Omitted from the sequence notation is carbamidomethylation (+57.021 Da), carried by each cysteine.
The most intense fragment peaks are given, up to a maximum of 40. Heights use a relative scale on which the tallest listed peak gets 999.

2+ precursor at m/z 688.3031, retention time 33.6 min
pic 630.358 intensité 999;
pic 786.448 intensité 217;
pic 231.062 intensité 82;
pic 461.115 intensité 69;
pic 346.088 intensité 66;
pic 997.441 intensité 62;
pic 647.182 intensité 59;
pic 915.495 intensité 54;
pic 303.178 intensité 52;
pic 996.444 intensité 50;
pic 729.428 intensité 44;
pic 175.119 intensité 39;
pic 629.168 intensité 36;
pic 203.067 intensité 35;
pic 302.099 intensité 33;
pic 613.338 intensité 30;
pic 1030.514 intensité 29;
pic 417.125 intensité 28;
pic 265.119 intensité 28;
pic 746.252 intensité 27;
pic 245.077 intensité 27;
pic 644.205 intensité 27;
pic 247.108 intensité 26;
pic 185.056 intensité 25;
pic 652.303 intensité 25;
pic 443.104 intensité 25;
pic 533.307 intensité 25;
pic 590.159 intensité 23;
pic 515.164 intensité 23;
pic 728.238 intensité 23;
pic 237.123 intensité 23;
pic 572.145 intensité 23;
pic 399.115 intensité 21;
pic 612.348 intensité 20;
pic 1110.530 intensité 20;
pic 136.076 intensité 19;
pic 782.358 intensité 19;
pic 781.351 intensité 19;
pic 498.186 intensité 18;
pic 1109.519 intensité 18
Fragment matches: 630.358: y6, 786.448: y8, 231.062: b2, 461.115: b4, 346.088: b3, 647.182: b6, 915.495: y9, 729.428: y7, 175.119: y1, 629.168: b6-H2O, 203.067: a2, 302.099: int. DEG, 613.338: y6-NH3, 1030.514: y10, 417.125: int. DDEG, 746.252: b7, 245.077: int. DE, 443.104: b4-H2O, 533.307: y5, 590.159: b5, 728.238: b7-H2O, 572.145: b5-H2O, 612.348: y6-H2O
Leading candidate: DDDDEGVPSSALR (prob. 99%)
Modifications: none
Cleavages seen: 8 of 12
Source protein: Cyclin-dependent kinase 5 (CDK5, Q00535)
Location: 38-50
Organism: Homo sapiens

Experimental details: Derived from Homo sapiens. Fragmentation mode: HCD.